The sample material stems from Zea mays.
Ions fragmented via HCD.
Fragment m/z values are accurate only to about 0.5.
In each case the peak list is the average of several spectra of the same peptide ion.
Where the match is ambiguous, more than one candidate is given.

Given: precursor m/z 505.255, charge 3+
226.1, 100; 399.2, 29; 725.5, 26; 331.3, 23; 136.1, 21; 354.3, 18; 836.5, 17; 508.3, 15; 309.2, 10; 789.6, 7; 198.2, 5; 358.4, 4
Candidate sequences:
* AHVQPQQAPSHADK (60%)
* another sequence or form (40%)
Explained peaks:
226.1, 100 (unknown); 399.2, 29 (unknown); 725.5, 26 (y7+); 331.3, 23 (b6++); 136.1, 21 (unknown); 354.3, 18 (y7-H2O++ or y10-H2O+++); 836.5, 17 (y8-NH3+); 508.3, 15 (unknown); 309.2, 10 (unknown); 789.6, 7 (b7+); 198.2, 5 (unknown); 358.4, 4 (unknown)